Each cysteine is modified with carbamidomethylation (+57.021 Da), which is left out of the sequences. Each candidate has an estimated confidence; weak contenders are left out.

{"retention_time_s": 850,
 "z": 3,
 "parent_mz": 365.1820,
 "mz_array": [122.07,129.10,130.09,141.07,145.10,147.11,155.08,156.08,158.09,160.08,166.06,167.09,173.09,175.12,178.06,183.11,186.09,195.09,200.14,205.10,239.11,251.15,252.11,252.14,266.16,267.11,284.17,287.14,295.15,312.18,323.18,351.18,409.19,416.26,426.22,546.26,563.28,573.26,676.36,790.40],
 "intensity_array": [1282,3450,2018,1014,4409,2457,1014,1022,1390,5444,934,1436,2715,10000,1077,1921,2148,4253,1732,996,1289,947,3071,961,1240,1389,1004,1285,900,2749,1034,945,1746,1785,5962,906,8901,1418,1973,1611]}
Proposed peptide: MTANIHNHR (99%)
Chemical formula: C44H72N18O13S; Intensity explained: 57%; Bonds covered: 6 of 8; Species: Proteus mirabilis; Observed mass: 1092.524 Da; Order not shown by the fragments: M1-A3
Interpreted peaks: 145.10 = internal TA-CO, 155.08 = internal TA-H2O, 158.09 = y1-NH3, 173.09 = internal TA, 175.12 = y1, 186.09 = internal AN, 205.10 = a2, 251.15 = internal IH, 252.11 = internal HN, 287.14 = internal TAN, 295.15 = y2-NH3, 312.18 = y2, 409.19 = y3-NH3, 426.22 = y3, 546.26 = y4-NH3, 563.28 = y4, 676.36 = y5, 790.40 = y6

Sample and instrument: The study covers Candida albicans and Proteus mirabilis HI4320. Conditions of this sample: strain: HI4320; medium: KBM cell culture medium; treatment: none (unconditioned medium); time: 5 h. The enzyme used for digestion was trypsin. MS used: Q Exactive HF.